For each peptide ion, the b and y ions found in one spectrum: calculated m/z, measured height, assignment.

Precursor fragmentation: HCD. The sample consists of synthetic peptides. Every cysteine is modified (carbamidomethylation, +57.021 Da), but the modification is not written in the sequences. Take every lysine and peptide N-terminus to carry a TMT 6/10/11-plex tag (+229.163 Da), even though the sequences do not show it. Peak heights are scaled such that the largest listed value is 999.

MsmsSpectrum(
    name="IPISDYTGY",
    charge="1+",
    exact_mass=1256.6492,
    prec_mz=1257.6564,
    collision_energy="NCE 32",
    peaks=[(182.081, 10, "y1"), (340.150, 40, "y3"), (343.254, 999, "b1"), (440.307, 100, "b2"), (503.214, 10, "y4"), (553.391, 210, "b3"), (640.423, 90, "b4"), (705.273, 20, "y6"), (755.450, 490, "b5"), (915.409, 260, "y8"), (918.513, 130, "b6"), (1019.561, 80, "b7"), (1076.583, 40, "b8")]
)

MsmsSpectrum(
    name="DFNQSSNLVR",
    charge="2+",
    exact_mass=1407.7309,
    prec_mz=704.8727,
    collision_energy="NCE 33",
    peaks=[(175.119, 999, "y1"), (274.187, 90, "y2"), (345.197, 709, "b1"), (387.271, 70, "y3"), (492.266, 150, "b2"), (501.314, 30, "y4"), (588.346, 60, "y5"), (606.308, 150, "b3"), (675.378, 130, "y6"), (734.367, 150, "b4"), (803.437, 70, "y7"), (821.399, 80, "b5"), (908.431, 70, "b6"), (917.480, 80, "y8"), (1022.474, 200, "b7"), (1064.548, 210, "y9"), (1135.558, 140, "b8"), (1234.627, 90, "b9")]
)

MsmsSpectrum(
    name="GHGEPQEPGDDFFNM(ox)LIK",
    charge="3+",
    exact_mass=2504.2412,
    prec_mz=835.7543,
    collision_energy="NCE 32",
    peaks=[(287.192, 20, "b1"), (305.661, 70, "b4²⁺"), (354.187, 120, "b5²⁺"), (376.276, 769, "y1"), (418.217, 210, "b6²⁺"), (424.251, 130, "b2"), (432.265, 20, "y5²⁺"), (481.272, 70, "b3"), (482.738, 250, "b7²⁺"), (489.360, 709, "y2"), (505.799, 20, "y6²⁺"), (531.264, 40, "b8²⁺"), (559.775, 20, "b9²⁺"), (579.333, 10, "y7²⁺"), (602.444, 400, "y3"), (610.315, 999, "b4"), (617.289, 50, "b10²⁺"), (674.802, 310, "b11²⁺"), (707.367, 40, "b5"), (748.336, 170, "b12²⁺"), (749.479, 140, "y4"), (771.397, 300, "y11²⁺"), (821.870, 60, "b13²⁺"), (863.522, 230, "y5"), (878.892, 170, "b14²⁺"), (948.474, 30, "y14²⁺"), (952.410, 150, "b15²⁺"), (964.469, 949, "b7"), (1008.952, 20, "b16²⁺"), (1010.591, 130, "y6"), (1118.543, 20, "b9"), (1157.659, 50, "y7"), (1233.570, 50, "b10"), (1272.686, 30, "y8"), (1348.597, 80, "b11"), (1444.734, 20, "y10"), (1495.665, 50, "b12"), (1541.787, 80, "y11"), (1642.734, 40, "b13")]
)

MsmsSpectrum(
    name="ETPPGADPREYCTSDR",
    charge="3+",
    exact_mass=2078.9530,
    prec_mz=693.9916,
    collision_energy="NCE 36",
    peaks=[(175.119, 100, "y1"), (359.213, 50, "b1"), (460.260, 110, "b2"), (592.262, 999, "y9²⁺"), (638.256, 10, "y5"), (782.425, 10, "b6"), (801.320, 20, "y6"), (897.452, 280, "b7"), (930.362, 40, "y7")]
)

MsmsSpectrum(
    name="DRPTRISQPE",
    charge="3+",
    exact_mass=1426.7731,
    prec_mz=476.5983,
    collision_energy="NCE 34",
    peaks=[(148.060, 110, "y1"), (245.113, 999, "y2"), (251.153, 350, "b2²⁺"), (345.197, 250, "b1"), (428.254, 180, "b5²⁺"), (484.796, 30, "b6²⁺"), (501.298, 30, "b2"), (528.312, 300, "b7²⁺"), (542.299, 270, "y9²⁺"), (592.341, 270, "b8²⁺"), (927.489, 150, "y8")]
)

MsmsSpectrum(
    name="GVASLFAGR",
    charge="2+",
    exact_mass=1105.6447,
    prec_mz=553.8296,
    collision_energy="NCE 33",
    peaks=[(175.119, 490, "y1"), (232.140, 90, "y2"), (287.192, 220, "b1"), (303.178, 70, "y3"), (386.260, 290, "b2"), (450.246, 110, "y4"), (457.297, 220, "b3"), (544.329, 539, "b4"), (563.330, 50, "y5"), (650.362, 190, "y6"), (657.413, 999, "b5"), (721.399, 370, "y7"), (804.482, 639, "b6"), (820.468, 180, "y8"), (875.519, 390, "b7"), (932.540, 320, "b8")]
)

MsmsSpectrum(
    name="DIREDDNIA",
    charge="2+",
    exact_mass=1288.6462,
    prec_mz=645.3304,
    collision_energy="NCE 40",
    peaks=[(203.139, 40, "y2"), (345.197, 360, "b1"), (372.216, 50, "b4²⁺"), (429.730, 460, "b5²⁺"), (458.281, 100, "b2"), (487.243, 999, "b6²⁺"), (544.265, 529, "b7²⁺"), (600.807, 50, "b8²⁺"), (832.380, 20, "y7"), (858.452, 10, "b5"), (945.464, 280, "y8"), (973.479, 60, "b6"), (1087.522, 70, "b7")]
)

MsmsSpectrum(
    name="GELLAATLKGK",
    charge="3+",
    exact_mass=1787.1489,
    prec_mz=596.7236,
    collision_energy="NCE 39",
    peaks=[(287.192, 200, "b1"), (376.276, 310, "y1"), (395.781, 270, "y3²⁺"), (416.234, 819, "b2"), (433.297, 999, "y2"), (452.323, 310, "y4²⁺"), (502.847, 450, "y5²⁺"), (529.318, 789, "b3"), (538.366, 470, "y6²⁺"), (573.884, 699, "y7²⁺"), (630.426, 470, "y8²⁺"), (642.402, 829, "b4"), (678.437, 430, "b9²⁺"), (686.968, 430, "y9²⁺"), (706.948, 120, "b10²⁺"), (713.440, 619, "b5"), (751.490, 110, "y10²⁺"), (784.477, 340, "b6"), (790.555, 280, "y3"), (885.524, 230, "b7"), (903.639, 150, "y4"), (998.608, 90, "b8"), (1004.687, 190, "y5"), (1075.724, 110, "y6"), (1146.761, 140, "y7"), (1259.845, 30, "y8")]
)

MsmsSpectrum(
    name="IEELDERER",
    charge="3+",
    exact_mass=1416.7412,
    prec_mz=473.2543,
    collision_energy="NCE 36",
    peaks=[(175.119, 320, "y1"), (230.635, 140, "y3²⁺"), (295.156, 999, "y4²⁺"), (304.162, 120, "y2"), (343.254, 120, "b1"), (409.212, 60, "y6²⁺"), (460.263, 10, "y3"), (472.297, 190, "b2"), (538.254, 40, "y8²⁺"), (557.801, 10, "b7²⁺"), (601.339, 250, "b3"), (622.322, 40, "b8²⁺"), (714.424, 40, "b4"), (829.450, 290, "b5")]
)